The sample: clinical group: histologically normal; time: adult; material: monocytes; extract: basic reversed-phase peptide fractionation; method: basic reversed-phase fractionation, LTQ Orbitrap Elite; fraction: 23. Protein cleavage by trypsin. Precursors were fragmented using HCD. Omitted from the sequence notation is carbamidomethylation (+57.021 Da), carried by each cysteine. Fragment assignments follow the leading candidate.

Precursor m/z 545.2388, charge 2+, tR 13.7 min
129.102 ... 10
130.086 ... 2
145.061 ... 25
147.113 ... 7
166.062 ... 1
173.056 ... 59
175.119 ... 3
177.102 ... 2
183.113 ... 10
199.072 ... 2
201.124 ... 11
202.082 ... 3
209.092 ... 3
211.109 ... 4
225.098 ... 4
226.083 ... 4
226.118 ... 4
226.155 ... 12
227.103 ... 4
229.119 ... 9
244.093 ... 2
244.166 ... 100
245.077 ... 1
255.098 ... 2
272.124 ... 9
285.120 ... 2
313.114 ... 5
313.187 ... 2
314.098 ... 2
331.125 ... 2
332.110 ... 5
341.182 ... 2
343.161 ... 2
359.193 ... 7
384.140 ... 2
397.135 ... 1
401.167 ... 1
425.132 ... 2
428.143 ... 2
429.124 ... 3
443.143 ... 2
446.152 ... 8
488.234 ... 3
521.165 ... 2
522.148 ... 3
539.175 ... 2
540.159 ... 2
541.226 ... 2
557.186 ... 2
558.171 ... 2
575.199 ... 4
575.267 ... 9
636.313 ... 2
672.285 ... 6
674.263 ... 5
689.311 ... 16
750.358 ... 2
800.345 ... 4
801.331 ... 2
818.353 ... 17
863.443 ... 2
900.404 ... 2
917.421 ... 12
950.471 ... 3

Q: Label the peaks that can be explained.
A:
| m/z | ion |
|---|---|
| 147.11 | y1 +K |
| 244.17 | y2 +P |
| 359.19 | y3 +D |
| 488.23 | y4 +E |
| 575.27 | y5 +S |
| 689.31 | y6 +N |
| 818.35 | y7 +E |
| 917.42 | y8 +V |
| 173.06 | b1 +[+43.0058]-E |
| 272.12 | b2 +V |
| 401.17 | b3 +E |
| 129.10 | y1-H2O |
| 130.09 | y1-NH3 |
| 226.16 | y2-H2O |
| 341.18 | y3-H2O |
| 672.29 | y6-NH3 |
| 800.35 | y7-H2O |
| 801.33 | y7-NH3 |
| 145.06 | a1 |
| 201.12 | internal VE-CO |
| 202.08 | internal NS |
| 211.11 | internal VE-H2O |
| 226.08 | internal EN-H2O |
| 229.12 | internal VE |
| 244.09 | internal EN |
| 245.08 | internal ED |
| 313.11 | internal ENS-H2O |
| 314.10 | internal SED-H2O |
| 331.13 | internal ENS |
| 332.11 | internal SED |
| 343.16 | internal VEN |
| 446.15 | internal NSED |

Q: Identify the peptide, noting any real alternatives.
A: [+43.0058]-EVENSEDPK (prob. 99%)

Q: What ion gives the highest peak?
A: m/z 244.166 is identified as y2, representing the last 2 residues (PK), charge 1+.

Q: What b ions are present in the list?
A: b1, b2 and b3.